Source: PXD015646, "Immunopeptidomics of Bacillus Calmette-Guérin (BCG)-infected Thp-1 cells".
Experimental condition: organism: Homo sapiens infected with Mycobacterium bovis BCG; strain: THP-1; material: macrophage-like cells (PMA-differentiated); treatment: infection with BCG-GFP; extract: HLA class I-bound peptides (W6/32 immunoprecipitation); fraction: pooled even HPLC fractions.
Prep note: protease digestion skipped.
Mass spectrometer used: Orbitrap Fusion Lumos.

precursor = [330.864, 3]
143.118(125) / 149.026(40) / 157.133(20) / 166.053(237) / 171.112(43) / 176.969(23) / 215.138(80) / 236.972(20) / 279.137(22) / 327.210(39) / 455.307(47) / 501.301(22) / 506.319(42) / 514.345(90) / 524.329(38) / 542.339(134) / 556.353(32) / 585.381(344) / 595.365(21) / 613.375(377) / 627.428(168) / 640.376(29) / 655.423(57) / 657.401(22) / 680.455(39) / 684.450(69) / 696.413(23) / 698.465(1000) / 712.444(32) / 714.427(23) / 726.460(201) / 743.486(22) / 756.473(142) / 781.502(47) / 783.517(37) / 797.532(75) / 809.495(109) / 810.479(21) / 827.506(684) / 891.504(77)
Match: AVRKSAIM(ox)V
How sure: high
Next best: nothing close
Calculated mass: 989.5692 Da
Precursor neutral mass: 989.570 Da
Residues whose order the peaks leave open: A1-V2, M8-V9
Peak annotations: 171.112 b2 | 327.210 b3 | 455.307 b4 | 542.339 b5 | 613.375 b6 | 726.460 b7 | 756.473 y7-CH4SO | 524.329 b5-H2O | 595.365 b6-H2O | 809.495 b8-CH4SO | 143.118 a2 | 514.345 a5 | 585.381 a6 | 698.465 a7